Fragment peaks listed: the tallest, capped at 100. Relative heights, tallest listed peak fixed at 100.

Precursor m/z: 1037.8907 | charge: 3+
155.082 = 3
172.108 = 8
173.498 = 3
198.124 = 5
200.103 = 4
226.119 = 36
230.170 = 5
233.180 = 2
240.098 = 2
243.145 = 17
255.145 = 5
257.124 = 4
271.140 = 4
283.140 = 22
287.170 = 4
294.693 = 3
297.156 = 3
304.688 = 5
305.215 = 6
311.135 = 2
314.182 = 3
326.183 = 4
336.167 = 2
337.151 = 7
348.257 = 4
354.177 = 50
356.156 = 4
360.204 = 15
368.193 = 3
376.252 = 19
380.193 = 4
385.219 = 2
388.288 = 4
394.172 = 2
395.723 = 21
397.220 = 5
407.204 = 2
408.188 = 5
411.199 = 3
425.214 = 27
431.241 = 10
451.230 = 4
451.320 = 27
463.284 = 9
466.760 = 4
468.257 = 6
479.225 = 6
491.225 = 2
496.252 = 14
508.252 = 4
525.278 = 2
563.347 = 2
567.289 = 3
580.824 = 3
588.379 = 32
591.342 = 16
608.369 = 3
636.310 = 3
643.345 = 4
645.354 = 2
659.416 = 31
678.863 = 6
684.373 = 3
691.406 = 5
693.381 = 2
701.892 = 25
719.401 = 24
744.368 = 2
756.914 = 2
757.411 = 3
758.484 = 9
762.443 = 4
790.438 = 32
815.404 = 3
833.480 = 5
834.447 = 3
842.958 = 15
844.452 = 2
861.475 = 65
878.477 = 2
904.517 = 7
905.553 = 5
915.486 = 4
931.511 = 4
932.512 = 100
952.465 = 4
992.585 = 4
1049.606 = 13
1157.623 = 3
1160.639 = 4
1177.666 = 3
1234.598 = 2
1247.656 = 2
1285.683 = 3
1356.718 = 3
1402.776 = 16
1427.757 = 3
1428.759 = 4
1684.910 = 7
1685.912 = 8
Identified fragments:
| m/z | ion |
|---|---|
| 451.320 | y1 +K[+304.2071] |
| 588.379 | y2 +H |
| 294.693 | y2(2+) |
| 659.416 | y3 +A |
| 758.484 | y4 +V |
| 905.553 | y5 +F |
| 992.585 | y6 +S |
| 1049.606 | y7 +G |
| 1177.666 | y8 +Q |
| 1402.776 | y10 +PQ |
| 701.892 | y10(2+) |
| 1684.910 | y13 +PGQ |
| 842.958 | y13(2+) |
| 878.477 | y14(2+) +A |
| 376.252 | b1 +[+304.2071]-A |
| 463.284 | b2 +S |
| 591.342 | b3 +Q |
| 719.401 | b4 +Q |
| 790.438 | b5 +A |
| 861.475 | b6 +A |
| 932.512 | b7 +A |
| 1157.623 | b9 +PQ |
| 1285.683 | b10 +Q |
| 1356.718 | b11 +A |
| 1427.757 | b12 +A |
| 1160.639 | y8-NH3 |
| 580.824 | y8-NH3(2+) |
| 693.381 | y10-NH3(2+) |
| 756.914 | y11-H2O(2+) |
| 757.411 | y11-NH3(2+) |
| 834.447 | y13-NH3(2+) |
| 844.452 | b6-NH3 |
| 915.486 | b7-NH3 |
| 348.257 | a1 |
| 563.347 | a3 |
| 691.406 | a4 |
| 762.443 | a5 |
| 833.480 | a6 |
| 904.517 | a7 |
| 155.082 | PG internal |
| 172.108 | QA-CO internal |
| 198.124 | PQ-CO internal |
| 200.103 | QA internal |
| 226.119 | PQ internal |
| 257.124 | QQ internal |
| 271.140 | QAA internal |
| 283.140 | PGQ internal |
| 297.156 | APQ internal |
| 354.177 | PQQ internal |
| 368.193 | AAPQ internal |
| 380.193 | PGQP internal |
| 411.199 | GQPQ internal |
| 425.214 | APQQ internal |
| 496.252 | PQQAA internal |
| 508.252 | PGQPQ internal |
| 636.310 | PGQPQQ internal |
| 305.215 | whole tag |
| 1428.759 | b12 isotope |
| 1685.912 | y13 isotope |
Assignment: [+304.2071]-ASQQAAAPQQAAPGQPQQGSFVAHK[+304.2071]
ID confidence: confident
PTMs: a TMTpro tag on the N-terminus and a TMTpro tag on K25
Formula: C123[13C]14H217N37[15N]4O41
Precursor error: -0.1 ppm
Matched intensity: 79%
Cleavages seen: 20 of 24
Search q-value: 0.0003
Neutral mass: 3110.650 Da

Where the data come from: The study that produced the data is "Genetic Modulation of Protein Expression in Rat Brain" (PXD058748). The sample comes from Rattus norvegicus. Conditions of this sample: material: whole brain. The proteins underwent trypsin digestion. Run on Orbitrap Fusion, fragmented with HCD.